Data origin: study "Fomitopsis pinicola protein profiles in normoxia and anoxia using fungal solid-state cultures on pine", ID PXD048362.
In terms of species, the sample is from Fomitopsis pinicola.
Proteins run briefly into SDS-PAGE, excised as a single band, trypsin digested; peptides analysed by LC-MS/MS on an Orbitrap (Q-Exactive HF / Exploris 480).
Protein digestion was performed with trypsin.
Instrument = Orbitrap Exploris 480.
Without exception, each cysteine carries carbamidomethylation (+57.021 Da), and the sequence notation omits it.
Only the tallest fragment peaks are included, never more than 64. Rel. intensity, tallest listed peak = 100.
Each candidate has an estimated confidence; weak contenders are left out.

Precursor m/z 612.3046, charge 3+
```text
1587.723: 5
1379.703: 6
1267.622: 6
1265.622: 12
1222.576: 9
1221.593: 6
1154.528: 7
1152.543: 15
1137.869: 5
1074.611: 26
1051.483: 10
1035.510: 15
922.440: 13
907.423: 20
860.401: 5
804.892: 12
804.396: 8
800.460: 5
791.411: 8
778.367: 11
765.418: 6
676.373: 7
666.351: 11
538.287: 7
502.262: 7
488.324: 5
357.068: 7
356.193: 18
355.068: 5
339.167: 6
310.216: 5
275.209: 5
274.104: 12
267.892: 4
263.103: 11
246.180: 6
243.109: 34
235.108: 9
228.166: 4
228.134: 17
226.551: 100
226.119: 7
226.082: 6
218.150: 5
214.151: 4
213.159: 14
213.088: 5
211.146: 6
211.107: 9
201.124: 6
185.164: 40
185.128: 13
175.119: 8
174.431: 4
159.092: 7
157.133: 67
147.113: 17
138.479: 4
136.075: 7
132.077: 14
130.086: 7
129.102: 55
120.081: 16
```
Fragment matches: y1 +R = 175.119 | y4 +TPE = 502.262 | y6 +FE = 778.367 | y7 +E = 907.423 | y8 +K = 1035.510 | y9 +W = 1221.593 | y13++ = 804.396 | b2 +VQ = 228.134 | b2-NH3 = 211.107 | immonium F = 120.081 | immonium W = 159.092 | y13++ isotope = 804.892
Peptide matches:
* VQSADLWKEFETPER, probability 0.99
Chemical formula: C82H123N21O27
Error: +1.2 ppm
Cleavages seen: 7 of 14
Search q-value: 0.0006
Protein: Nucleolar protein 58 (FOMPIDRAFT_1159146, S8FXZ5)
Protein positions: 22-36
Precursor neutral mass: 1833.892 Da
Order not shown by the fragments: V1-Q2, S3-L6, F10-E11, T12-E14